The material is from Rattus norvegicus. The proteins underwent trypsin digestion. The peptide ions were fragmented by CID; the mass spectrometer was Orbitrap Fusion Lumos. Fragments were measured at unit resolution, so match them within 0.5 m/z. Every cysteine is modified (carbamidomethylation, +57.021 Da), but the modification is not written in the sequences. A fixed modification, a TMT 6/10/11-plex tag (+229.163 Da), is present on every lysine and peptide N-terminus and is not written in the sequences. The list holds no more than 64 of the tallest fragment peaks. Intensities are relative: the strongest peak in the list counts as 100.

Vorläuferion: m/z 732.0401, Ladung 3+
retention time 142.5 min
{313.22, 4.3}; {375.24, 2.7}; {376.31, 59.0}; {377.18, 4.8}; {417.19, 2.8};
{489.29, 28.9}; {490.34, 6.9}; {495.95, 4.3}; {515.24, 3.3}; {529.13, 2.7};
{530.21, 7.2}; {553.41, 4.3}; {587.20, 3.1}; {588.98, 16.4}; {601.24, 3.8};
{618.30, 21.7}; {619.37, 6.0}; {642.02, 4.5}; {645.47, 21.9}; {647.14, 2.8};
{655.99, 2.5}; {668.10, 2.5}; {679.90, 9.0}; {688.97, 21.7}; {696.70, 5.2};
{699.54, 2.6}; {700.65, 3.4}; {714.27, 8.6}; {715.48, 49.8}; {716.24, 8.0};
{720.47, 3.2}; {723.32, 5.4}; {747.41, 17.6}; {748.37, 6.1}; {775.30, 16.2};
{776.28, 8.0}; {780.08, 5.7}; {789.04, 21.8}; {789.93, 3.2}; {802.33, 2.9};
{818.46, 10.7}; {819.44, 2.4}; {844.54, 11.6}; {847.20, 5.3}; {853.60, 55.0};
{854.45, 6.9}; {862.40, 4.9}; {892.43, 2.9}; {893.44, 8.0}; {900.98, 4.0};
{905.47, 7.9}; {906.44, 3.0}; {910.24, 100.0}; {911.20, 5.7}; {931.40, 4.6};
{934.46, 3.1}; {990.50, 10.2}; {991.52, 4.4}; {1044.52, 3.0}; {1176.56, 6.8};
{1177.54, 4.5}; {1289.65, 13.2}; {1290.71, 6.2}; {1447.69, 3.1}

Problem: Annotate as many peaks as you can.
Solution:
376.31,y1
377.18,y1 M+1
489.29,y2
490.34,y2 M+1
495.95,b8^2
515.24,b9-18^2
588.98,b10^2
618.30,y3
619.37,y3 M+1
645.47,b11^2
679.90,b12-18^2
688.97,b12^2
715.48,b13-18^2
747.41,y4
748.37,y4 M+1
775.30,b5
776.28,b5 M+1
789.04,b14^2
818.46,y5
819.44,y5 M+1
844.54,b15-18^2
853.60,b15^2
862.40,b6
900.98,b16-18^2
905.47,y6
906.44,y6 M+1
910.24,b16^2
990.50,b8
991.52,b8 M+1
1176.56,b10
1177.54,b10 M+1
1289.65,b11
1290.71,b11 M+1
1447.69,b13

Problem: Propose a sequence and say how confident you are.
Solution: SEDDVSGAGELSAEELK
ID confidence: very high, 99%

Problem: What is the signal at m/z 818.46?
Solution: m/z: 818.46 | Ion: y5 | Description: the last 5 residues (AEELK), charge 1+

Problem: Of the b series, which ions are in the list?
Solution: b5, b6, b8, b10, b11, b12, b13, b14, b15 and b16.